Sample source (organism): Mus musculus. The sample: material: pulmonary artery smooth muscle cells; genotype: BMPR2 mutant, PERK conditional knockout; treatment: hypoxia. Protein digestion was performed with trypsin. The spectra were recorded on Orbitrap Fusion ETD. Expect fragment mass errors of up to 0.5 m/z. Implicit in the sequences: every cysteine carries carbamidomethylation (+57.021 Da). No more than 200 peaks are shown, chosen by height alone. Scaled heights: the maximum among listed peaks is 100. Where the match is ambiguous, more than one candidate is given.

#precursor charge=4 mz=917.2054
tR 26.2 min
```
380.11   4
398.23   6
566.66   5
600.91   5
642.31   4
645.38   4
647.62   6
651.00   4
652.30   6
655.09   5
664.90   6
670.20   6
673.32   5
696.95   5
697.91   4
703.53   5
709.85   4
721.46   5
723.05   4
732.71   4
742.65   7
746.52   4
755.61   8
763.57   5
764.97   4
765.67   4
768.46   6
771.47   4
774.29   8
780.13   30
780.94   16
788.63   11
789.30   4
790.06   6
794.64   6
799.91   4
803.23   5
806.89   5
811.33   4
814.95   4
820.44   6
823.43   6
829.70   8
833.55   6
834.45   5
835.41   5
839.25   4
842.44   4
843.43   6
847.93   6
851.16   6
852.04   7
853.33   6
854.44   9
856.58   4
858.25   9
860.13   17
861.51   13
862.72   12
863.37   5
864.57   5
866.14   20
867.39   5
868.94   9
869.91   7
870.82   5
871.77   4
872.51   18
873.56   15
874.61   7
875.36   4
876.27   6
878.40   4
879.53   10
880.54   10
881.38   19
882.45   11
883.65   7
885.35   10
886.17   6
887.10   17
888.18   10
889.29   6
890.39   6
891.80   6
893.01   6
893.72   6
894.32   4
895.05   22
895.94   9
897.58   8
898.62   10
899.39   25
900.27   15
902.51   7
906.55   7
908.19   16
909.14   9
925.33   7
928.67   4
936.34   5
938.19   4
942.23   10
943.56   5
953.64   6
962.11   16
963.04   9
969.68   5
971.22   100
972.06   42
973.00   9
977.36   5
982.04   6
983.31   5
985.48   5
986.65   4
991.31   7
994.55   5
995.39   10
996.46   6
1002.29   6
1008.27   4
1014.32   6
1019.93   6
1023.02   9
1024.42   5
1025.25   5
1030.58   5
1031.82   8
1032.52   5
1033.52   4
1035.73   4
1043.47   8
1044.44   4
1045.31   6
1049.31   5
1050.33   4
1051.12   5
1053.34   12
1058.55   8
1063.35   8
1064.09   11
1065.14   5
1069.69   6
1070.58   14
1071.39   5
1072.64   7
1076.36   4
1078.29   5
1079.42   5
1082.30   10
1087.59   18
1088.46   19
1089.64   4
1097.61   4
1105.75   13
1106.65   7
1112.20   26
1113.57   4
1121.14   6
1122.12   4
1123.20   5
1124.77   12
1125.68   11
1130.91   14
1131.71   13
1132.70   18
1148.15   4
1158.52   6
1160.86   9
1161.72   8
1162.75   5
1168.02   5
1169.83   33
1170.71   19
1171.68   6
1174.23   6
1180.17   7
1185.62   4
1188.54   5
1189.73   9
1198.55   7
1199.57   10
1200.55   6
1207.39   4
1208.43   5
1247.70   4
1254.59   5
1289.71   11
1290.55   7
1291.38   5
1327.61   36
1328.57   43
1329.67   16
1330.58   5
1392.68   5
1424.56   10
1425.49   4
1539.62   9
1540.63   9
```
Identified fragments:
771.47 → y6
872.51 → y7 +T
1087.59 → y9 +SQ
887.10 → y16++
971.22 → y18++ +PA
1169.83 → y22++
866.14 → y24+++ +QE
673.32 → b6
1070.58 → b10
1198.55 → b11 +Q
1327.61 → b12 +E
1424.56 → b13 +P
1539.62 → b14 +D
1130.91 → b32+++
1289.71 → y11 or b25++
1071.39 → b10 13C
1425.49 → b13 13C
1540.63 → b14 13C
Best match: GFQPSRPTAQQEPDGKPASSPVIMASQTTHKEEK as its M+1 isotope [0.80]